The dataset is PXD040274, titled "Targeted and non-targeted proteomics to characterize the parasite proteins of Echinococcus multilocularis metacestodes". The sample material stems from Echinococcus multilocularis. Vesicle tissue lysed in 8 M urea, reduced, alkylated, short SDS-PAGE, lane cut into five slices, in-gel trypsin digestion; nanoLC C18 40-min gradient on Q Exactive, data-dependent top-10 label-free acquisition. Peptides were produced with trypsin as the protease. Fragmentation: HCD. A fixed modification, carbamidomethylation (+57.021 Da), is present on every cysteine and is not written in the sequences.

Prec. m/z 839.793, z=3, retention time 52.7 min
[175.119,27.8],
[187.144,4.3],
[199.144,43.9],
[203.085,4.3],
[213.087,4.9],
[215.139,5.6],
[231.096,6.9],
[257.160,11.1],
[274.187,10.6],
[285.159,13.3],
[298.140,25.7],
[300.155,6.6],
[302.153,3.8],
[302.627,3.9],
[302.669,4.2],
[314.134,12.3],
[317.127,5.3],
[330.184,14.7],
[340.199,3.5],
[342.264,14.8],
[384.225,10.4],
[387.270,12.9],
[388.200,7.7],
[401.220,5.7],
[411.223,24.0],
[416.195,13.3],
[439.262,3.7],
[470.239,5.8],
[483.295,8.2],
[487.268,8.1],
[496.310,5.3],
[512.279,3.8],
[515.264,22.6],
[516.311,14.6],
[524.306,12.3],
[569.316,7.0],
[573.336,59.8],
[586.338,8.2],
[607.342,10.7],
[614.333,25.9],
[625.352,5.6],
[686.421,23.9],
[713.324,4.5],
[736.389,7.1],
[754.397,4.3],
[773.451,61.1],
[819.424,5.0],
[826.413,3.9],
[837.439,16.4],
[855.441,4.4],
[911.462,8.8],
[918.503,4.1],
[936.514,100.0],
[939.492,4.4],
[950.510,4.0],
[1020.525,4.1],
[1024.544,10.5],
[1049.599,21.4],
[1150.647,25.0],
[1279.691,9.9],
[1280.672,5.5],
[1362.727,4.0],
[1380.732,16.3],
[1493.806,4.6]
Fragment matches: 175.119 y1, 187.144 internal LT-28, 199.144 b2, 203.085 internal MA, 213.087 internal TE-18, 215.139 internal LT, 231.096 internal TE, 257.160 y2-17, 274.187 y2, 298.140 internal PAE, 300.155 internal LGE, 302.153 internal VMA, 317.127 internal MAGG, 330.184 b3, 387.270 y3, 401.220 b4, 411.223 internal PAEL, 487.268 a6, 515.264 b6, 516.311 y4, 524.306 internal PAELL, 573.336 y5, 586.338 a7, 614.333 b7, 625.352 internal PAELLT, 686.421 y6, 773.451 y7, 911.462 b10, 918.503 y8-18, 936.514 y8, 1024.544 b11, 1049.599 y9, 1150.647 y10, 1279.691 y11, 1362.727 y12-18, 1380.732 y12, 1493.806 y13
Likeliest peptide: VVMAGGVPAELLTETLYSLGEIVR
Match confidence: 99%
Bond coverage: 19 of 23; Protein's organism: Echinococcus multilocularis; Measured neutral mass: 2516.357 Da